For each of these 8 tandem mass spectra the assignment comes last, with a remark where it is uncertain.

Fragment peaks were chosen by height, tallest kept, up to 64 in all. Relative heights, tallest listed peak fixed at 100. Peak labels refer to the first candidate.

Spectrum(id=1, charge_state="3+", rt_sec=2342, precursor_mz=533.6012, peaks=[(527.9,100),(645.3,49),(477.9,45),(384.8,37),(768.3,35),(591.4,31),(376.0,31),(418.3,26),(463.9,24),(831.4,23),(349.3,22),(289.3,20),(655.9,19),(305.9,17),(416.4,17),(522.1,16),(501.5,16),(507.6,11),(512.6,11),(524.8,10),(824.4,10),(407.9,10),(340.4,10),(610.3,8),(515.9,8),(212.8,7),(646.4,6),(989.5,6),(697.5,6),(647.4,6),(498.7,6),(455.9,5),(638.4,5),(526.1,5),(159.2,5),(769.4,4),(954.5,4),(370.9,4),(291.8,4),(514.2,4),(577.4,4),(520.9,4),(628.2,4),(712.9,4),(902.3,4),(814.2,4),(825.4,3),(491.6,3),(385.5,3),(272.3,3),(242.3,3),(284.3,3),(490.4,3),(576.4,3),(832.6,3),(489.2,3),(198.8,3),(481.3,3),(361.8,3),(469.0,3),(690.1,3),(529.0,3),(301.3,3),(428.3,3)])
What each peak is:
  289.3 y_2 +NR
  418.3 y_3 +E
  645.3 y_5 +NL
  831.4 y_6 +W
  416.4 y_6(2+)
  902.3 y_7 +A
  989.5 y_8 +S
  481.3 b_2 +[+229.1629]-H[+57.0215]G
  610.3 b_3 +E
  305.9 b_3(2+)
  697.5 b_4 +S
  349.3 b_4(2+)
  768.3 b_5 +A
  384.8 b_5(2+)
  954.5 b_6 +W
  477.9 b_6(2+)
  591.4 b_8(2+) +NL
  655.9 b_9(2+) +E
  712.9 b_10(2+) +N
  514.2 y_4-NH3
  376.0 b_5-H2O(2+)
  527.9 p-H2O(3+)
  159.2 immonium W
  646.4 y_5 13C
  769.4 b_5 13C
  832.6 y_6 13C
Proposed peptide: [+229.1629]-H[+57.0215]GESAWNLENR, probability 85%
Modified residues: a TMT 6/10/11-plex tag on the N-terminus and carbamidomethylation on H1
Source protein: Phosphoglycerate mutase 1 (Pgam1, Q9DBJ1)
Position in protein: 11-21
Precursor neutral mass: 1597.782 Da

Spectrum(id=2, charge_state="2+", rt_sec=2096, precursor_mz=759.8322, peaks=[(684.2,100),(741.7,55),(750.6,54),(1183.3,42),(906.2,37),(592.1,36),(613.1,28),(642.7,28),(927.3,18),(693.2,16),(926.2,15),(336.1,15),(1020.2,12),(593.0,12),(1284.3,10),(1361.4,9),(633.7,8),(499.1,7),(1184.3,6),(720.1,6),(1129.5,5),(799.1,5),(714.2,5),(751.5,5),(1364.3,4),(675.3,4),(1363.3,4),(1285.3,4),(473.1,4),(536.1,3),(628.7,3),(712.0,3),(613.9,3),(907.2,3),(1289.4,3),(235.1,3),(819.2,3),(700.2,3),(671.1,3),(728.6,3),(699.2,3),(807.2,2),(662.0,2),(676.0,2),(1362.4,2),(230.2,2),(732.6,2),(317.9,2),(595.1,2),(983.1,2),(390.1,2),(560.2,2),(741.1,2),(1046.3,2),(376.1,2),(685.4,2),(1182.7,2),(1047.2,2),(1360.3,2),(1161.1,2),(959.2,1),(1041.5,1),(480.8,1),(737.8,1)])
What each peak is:
  235.1 y_2 +TD
  336.1 y_3 +T
  499.1 y_4 +Y
  613.1 y_5 +N
  712.0 y_6 +V
  799.1 y_7 +S
  473.1 b_2 +[+229.1629]-NE
  560.2 b_3 +S
  720.1 b_4 +C[+57.0215]
  807.2 b_5 +S
  906.2 b_6 +V
  1020.2 b_7 +N
  1183.3 b_8 +Y
  1284.3 b_9 +T
  317.9 y_3-H2O
  595.1 y_5-H2O
  750.6 p-H2O(2+)
  613.9 y_5 13C
  907.2 b_6 13C
  1184.3 b_8 13C
  1285.3 b_9 13C
Proposed peptide: [+229.1629]-NESC[+57.0215]SVNYTTD, probability 99%
Modified residues: a TMT 6/10/11-plex tag on the N-terminus and carbamidomethylation on C4
Source protein: ATP-dependent 6-phosphofructokinase, platelet type (Pfkp, Q9WUA3)
Position in protein: 637-647
Precursor neutral mass: 1517.650 Da
Cleavage: one end was not made by the enzyme

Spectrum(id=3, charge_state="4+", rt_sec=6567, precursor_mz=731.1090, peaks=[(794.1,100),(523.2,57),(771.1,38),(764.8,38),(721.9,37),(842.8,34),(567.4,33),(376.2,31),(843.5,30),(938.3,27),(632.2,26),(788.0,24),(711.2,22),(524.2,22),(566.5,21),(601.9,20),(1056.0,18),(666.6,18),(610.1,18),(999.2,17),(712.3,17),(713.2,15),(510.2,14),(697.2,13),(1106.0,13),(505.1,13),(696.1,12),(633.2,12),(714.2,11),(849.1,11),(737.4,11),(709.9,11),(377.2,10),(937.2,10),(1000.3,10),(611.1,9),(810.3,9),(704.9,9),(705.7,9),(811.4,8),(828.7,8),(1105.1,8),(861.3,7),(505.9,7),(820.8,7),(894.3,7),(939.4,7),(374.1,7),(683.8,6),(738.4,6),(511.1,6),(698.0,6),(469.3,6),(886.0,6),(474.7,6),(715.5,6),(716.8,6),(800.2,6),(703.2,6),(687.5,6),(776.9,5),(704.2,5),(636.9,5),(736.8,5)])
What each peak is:
  376.2 y_1 +K[+229.1629]
  523.2 y_2 +F
  610.1 y_3 +S
  711.2 y_4 +T
  810.3 y_5 +V
  764.8 y_11(2+)
  828.7 y_12(2+) +E
  894.3 y_13(2+) +M
  697.2 b_10(2+)
  776.9 b_11(2+) +C[+57.0215]
  999.2 b_15(2+)
  1105.1 b_17(2+) +LV
  505.1 y_2-H2O
  377.2 y_1 13C
  524.2 y_2 13C
  611.1 y_3 13C
Proposed peptide: [+229.1629]-EC[+57.0215]NSVEALMEC[+57.0215]C[+57.0215]VNALVTSFK[+229.1629] as its M+2 isotope, probability 85%
Modified residues: a TMT 6/10/11-plex tag on the N-terminus, carbamidomethylation on C2, carbamidomethylation on C11, carbamidomethylation on C12 and a TMT 6/10/11-plex tag on K21
Source protein: Cullin-5 (Cul5, Q9D5V5)
Position in protein: 254-274
Precursor neutral mass: 2920.407 Da (M+2 peak)

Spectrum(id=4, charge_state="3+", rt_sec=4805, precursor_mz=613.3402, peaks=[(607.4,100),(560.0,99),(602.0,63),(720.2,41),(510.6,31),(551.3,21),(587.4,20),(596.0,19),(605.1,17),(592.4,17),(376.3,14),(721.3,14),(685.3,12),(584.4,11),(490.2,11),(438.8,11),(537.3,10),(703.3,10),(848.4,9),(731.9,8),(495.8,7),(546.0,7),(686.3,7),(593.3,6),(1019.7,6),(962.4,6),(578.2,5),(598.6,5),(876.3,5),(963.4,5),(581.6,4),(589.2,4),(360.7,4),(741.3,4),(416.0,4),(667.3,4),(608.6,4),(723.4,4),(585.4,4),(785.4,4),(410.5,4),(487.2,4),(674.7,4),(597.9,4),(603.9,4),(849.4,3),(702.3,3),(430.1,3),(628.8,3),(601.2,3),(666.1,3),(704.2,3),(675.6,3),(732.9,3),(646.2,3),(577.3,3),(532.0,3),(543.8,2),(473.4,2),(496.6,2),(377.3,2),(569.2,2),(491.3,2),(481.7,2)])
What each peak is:
  376.3 y_1 +K[+229.1629]
  490.2 y_2 +N
  605.1 y_3 +N[+0.9840]
  720.2 y_4 +D
  876.3 y_6 +GV
  438.8 y_6(2+)
  495.8 y_7(2+) +N
  577.3 y_8(2+) +Y
  584.4 b_4
  685.3 b_5 +T
  848.4 b_6 +Y
  962.4 b_7 +N
  510.6 b_8(2+) +G
  560.0 b_9(2+) +V
  587.4 y_3-H2O
  702.3 y_4-H2O
  703.3 y_4-NH3
  607.4 p-H2O(3+)
  377.3 y_1 13C
  491.3 y_2 13C
  585.4 b_4 13C
  686.3 b_5 13C
  704.2 y_4-NH3 13C
  721.3 y_4 13C
  849.4 b_6 13C
Proposed peptide: [+229.1629]-LAAVTYNGVDN[+0.9840]NK[+229.1629], probability 60% or [+229.1629]-LAAVTYNGVDNN[+0.9840]K[+229.1629], probability 40%
The site of the modification is ambiguous.
Source protein: Septin-7 (Septin7, O55131)
Position in protein: 313-325
Precursor neutral mass: 1836.999 Da

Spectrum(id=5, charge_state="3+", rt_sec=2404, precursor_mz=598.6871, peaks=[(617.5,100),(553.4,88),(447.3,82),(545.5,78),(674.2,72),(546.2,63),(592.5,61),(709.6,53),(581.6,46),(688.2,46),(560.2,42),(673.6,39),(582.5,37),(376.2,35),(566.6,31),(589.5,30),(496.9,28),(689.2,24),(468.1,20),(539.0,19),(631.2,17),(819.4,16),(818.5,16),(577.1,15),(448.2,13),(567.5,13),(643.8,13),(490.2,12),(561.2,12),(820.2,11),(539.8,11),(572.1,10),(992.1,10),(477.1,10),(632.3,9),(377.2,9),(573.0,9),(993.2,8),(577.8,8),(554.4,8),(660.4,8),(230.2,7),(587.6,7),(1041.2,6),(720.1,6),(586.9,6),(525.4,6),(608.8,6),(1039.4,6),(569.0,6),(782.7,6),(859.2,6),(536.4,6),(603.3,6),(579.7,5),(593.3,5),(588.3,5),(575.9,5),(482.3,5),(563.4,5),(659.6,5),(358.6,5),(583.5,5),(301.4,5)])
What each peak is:
  376.2 y_1 +K[+229.1629]
  447.3 y_2 +A
  560.2 y_3 +L
  631.2 y_4 +A
  688.2 y_5 +G
  468.1 b_6(2+)
  992.1 b_7 +G
  496.9 b_7(2+)
  553.4 b_8(2+) +I
  581.6 b_9(2+) +G
  617.5 b_10(2+) +A
  674.2 b_11(2+) +L
  709.6 b_12(2+) +A
  592.5 p-H2O(3+)
  377.2 y_1 13C
  448.2 y_2 13C
  561.2 y_3 13C
  632.3 y_4 13C
  689.2 y_5 13C
  993.2 b_7 13C
Proposed peptide: [+229.1629]-RNSNAYGIGALAK[+229.1629] as its M+1 isotope, probability 99%
Modified residues: a TMT 6/10/11-plex tag on the N-terminus and a TMT 6/10/11-plex tag on K13
Source protein: Protein FAM131B (Fam131b, Q3TY60)
Position in protein: 45-57
Precursor neutral mass: 1793.039 Da (M+1 peak)

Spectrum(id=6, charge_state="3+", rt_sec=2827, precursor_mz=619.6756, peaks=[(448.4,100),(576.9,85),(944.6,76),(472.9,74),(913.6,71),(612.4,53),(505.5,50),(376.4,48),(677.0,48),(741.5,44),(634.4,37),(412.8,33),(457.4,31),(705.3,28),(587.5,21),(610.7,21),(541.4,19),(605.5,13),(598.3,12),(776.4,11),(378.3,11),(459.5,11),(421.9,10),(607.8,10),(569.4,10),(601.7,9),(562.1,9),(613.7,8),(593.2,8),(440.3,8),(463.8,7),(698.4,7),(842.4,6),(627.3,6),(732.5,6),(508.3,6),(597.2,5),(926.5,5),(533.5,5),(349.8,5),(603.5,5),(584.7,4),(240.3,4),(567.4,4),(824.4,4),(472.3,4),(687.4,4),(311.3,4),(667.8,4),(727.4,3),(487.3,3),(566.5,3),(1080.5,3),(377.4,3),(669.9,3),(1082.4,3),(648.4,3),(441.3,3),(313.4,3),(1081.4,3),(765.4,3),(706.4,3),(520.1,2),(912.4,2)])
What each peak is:
  376.4 y_1 +K[+229.1629]
  505.5 y_2 +E
  634.4 y_3 +E
  705.3 y_4 +A
  776.4 y_5 +A
  944.6 y_7 +PA
  472.9 y_7(2+)
  508.3 y_8(2+) +A
  459.5 b_3 +[+229.1629]-SAA
  627.3 b_5 +PA
  698.4 b_6 +A
  378.3 b_7(2+) +G
  842.4 b_8 +S
  421.9 b_8(2+)
  913.6 b_9 +A
  457.4 b_9(2+)
  541.4 b_11(2+) +PA
  576.9 b_12(2+) +A
  612.4 b_13(2+) +A
  677.0 b_14(2+) +E
  741.5 b_15(2+) +E
  487.3 y_2-H2O
  687.4 y_4-H2O
  412.8 b_8-H2O(2+)
  448.4 b_9-H2O(2+)
  613.7 p-H2O(3+)
  377.4 y_1 13C
  706.4 y_4 13C
Proposed peptide: [+229.1629]-SAAPAAGSAPAAAEEK[+229.1629], probability 99%
Modified residues: a TMT 6/10/11-plex tag on the N-terminus and a TMT 6/10/11-plex tag on K16
Precursor neutral mass: 1856.005 Da
Cleavage: one end was not made by the enzyme

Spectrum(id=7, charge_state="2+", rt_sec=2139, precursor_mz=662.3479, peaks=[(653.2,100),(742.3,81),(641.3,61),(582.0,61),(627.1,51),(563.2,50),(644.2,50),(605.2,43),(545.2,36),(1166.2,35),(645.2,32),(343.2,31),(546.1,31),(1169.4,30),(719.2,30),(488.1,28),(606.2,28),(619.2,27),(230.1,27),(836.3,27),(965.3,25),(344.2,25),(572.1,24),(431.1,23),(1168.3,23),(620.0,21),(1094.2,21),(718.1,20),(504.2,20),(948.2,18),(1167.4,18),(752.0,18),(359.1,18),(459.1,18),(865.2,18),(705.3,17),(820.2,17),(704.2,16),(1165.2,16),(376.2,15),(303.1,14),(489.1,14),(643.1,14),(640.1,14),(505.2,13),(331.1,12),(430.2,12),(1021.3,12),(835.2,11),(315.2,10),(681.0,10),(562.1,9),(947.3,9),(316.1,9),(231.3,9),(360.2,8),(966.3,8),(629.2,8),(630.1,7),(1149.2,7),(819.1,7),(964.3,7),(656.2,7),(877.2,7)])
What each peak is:
  582.0 y_4
  681.0 y_5 +V
  752.0 y_6 +A
  865.2 y_7 +L
  331.1 b_1 +[+229.1629]-T
  459.1 b_2 +Q
  572.1 b_3 +L
  643.1 b_4 +A
  742.3 b_5 +V
  1021.3 b_7 +C[+47.9847]Q
  1149.2 b_8 +Q
  303.1 y_2 or a_1
  431.1 y_3 or a_2
  653.2 p-H2O(2+)
Proposed peptide: [+229.1629]-TQLAVC[+47.9847]QQR, probability 90%
Modified residues: a TMT 6/10/11-plex tag on the N-terminus and trioxidation on C6
Source protein: Peptidyl-prolyl cis-trans isomerase FKBP4 (Fkbp4, P30416)
Position in protein: 391-399
Precursor neutral mass: 1322.681 Da

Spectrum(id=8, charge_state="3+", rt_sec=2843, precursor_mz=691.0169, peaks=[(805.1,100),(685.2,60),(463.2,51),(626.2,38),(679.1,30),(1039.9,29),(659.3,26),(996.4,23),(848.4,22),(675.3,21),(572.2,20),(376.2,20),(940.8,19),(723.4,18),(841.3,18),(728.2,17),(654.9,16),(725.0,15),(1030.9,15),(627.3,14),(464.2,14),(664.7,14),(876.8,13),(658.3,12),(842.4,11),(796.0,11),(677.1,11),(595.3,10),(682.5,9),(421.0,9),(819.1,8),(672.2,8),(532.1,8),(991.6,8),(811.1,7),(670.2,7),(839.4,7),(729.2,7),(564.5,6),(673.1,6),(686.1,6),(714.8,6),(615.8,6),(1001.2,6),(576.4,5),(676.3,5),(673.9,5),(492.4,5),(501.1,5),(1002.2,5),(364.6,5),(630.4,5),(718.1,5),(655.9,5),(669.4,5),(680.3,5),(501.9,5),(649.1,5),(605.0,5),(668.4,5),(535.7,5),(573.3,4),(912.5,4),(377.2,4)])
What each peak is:
  376.2 y_1 +K[+229.1629]
  463.2 y_2 +S
  626.2 y_3 +Y
  615.8 y_9(2+)
  672.2 y_10(2+) +L
  532.1 b_3 +[+229.1629]-AAC[+57.0215]
  728.2 b_5 +PV
  841.3 b_6 +L
  501.1 b_7(2+) +C[+57.0215]
  659.3 b_11(2+)
  723.4 b_12(2+) +Q
  805.1 b_13(2+) +Y
  848.4 b_14(2+) +S
  876.8 y_14-H2O(2+)
  685.2 p-H2O(3+)
  377.2 y_1 13C
  464.2 y_2 13C
  627.3 y_3 13C
  729.2 b_5 13C
  842.4 b_6 13C
Proposed peptide: [+229.1629]-AAC[+57.0215]PVLC[+57.0215]SGN[+0.9840]GQYSK[+229.1629], probability 95%
Modified residues: a TMT 6/10/11-plex tag on the N-terminus, carbamidomethylation on C3, carbamidomethylation on C7, deamidation on N10 and a TMT 6/10/11-plex tag on K15
Precursor neutral mass: 2070.029 Da

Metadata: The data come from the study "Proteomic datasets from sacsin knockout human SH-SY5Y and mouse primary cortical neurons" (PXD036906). This one is from Mus musculus. Protein cleavage by trypsin. Note that fragmentation was by CID. Fragment m/z values are accurate only to about 0.5.